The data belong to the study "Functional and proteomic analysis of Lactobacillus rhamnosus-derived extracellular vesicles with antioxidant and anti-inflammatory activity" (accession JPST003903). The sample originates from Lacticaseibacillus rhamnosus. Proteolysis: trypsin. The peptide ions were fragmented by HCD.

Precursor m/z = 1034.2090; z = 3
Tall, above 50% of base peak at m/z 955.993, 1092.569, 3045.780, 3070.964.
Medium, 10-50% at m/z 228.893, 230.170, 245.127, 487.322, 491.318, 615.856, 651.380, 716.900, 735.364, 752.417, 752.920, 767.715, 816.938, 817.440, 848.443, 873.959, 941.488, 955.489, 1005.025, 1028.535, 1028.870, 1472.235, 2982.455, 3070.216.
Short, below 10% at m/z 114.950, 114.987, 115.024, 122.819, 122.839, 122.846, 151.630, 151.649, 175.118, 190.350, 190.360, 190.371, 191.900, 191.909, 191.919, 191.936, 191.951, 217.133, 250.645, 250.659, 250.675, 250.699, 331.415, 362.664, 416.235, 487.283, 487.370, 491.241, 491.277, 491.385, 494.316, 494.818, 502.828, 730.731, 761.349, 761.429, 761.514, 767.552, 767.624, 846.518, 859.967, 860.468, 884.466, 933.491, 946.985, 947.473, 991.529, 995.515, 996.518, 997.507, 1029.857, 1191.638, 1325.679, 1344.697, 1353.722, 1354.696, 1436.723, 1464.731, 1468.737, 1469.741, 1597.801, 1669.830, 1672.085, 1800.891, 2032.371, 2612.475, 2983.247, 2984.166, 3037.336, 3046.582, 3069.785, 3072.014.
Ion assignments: y1 at 175.12; y7 at 735.36; y8 at 848.44; y9 at 995.52; y10 at 1092.57; y11 at 1191.64; y12 at 1354.70; y13 at 1468.74; b2 at 416.24; b5++ at 494.32; b7++ at 615.86; b8++ at 651.38; b9++ at 716.90; b10++ at 752.42; b11++ at 816.94; b12++ at 873.96; b13++ at 955.49; b14++ at 1005.03; y2-NH3 at 245.13; b13-NH3++ at 946.99; b14-NH3++ at 996.52; parent-NH3+++ at 1028.54; whole tag at 230.17; b10++ isotope at 752.92; b11++ isotope at 817.44; b13++ isotope at 955.99; parent-NH3+++ isotope at 1028.87; y13 isotope at 1469.74
Peptide call: [+229.1629]-GETIK[+229.1629]NEAMAENYVPFIGSSELSR
Posterior probability: 0.99
Modified residues: a TMT 6/10/11-plex tag on the N-terminus and a TMT 6/10/11-plex tag on K5 | Elemental formula: C130[13C]8H220N32[15N]2O44S | Precursor error: +3.2 ppm | Explained intensity: 49% | Residues the ladder does not order: G1-E2, T3-K5, N6-E7, G18-S23